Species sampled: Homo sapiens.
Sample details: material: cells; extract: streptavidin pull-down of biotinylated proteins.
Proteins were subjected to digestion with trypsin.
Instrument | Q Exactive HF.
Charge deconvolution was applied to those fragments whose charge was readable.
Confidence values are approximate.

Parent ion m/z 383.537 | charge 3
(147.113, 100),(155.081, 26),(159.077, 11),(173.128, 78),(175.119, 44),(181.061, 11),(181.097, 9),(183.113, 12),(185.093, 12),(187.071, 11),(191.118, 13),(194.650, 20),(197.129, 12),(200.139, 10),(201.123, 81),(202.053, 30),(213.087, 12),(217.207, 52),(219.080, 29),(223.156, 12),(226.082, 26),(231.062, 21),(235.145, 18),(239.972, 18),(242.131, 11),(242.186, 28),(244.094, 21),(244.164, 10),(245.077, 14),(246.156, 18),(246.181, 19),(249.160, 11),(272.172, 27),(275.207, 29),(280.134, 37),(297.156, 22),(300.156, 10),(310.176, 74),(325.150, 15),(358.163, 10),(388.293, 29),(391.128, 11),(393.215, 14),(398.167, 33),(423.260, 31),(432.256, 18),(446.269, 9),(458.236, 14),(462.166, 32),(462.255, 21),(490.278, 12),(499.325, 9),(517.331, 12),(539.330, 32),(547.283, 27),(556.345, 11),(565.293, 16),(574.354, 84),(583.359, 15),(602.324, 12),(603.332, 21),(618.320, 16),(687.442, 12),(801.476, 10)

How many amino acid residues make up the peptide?
Residue count: 10.

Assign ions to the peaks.
| m/z | ion |
|---|---|
| 147.113 | y1 +K |
| 275.207 | y2 +K |
| 388.293 | y3 +L |
| 194.650 | y3²⁺ |
| 517.331 | y4 +E |
| 574.354 | y5 +G |
| 687.442 | y6 +I |
| 801.476 | y7 +N |
| 219.080 | b2 +AM(+15.99) |
| 462.166 | b4 +EN |
| 499.325 | y4-H2O |
| 556.345 | y5-H2O |
| 155.081 | b2-CH4SO |
| 398.167 | b4-CH4SO |
| 300.156 | internal-IGE |
| 391.128 | internal-M(+15.99)EN |

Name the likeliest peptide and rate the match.
1. AM(+15.99)ENIGELKK (99%)